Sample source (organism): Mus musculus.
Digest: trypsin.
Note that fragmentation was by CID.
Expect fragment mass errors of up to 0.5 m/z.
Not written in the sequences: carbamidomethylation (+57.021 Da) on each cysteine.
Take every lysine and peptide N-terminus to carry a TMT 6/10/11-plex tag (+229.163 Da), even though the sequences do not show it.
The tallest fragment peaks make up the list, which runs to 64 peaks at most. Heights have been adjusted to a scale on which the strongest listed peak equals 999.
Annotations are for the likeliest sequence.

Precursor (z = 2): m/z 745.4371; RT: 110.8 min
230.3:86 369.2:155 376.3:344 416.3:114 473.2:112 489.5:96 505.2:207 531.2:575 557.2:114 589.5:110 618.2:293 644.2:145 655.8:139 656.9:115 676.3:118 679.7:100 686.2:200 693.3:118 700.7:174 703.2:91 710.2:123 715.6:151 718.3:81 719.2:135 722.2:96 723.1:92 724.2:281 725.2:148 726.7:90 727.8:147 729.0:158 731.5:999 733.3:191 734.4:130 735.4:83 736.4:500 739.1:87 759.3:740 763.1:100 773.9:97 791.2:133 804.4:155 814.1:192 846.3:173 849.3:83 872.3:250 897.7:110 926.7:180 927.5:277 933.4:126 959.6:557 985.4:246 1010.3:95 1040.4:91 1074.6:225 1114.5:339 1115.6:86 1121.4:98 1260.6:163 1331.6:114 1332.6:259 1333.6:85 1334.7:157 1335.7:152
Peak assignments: 376.3 (y1), 416.3 (b1), 505.2 (y2), 531.2 (b2), 618.2 (y3), 644.2 (b3), 731.5 (y4), 736.4 (prec-H2O++), 759.3 (b4), 846.3 (y5), 872.3 (b5), 959.6 (y6), 985.4 (b6), 1074.6 (y7), 1114.5 (b7), 1115.6 (b7 13C)
Suggested sequence: WDLDILEK
Confidence: firm
Competing matches: none in contention
Modified residues: only the fixed ones; Mass error: +0.2 ppm; Cleavages seen: 7 of 7; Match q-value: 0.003; Order not shown by the fragments: none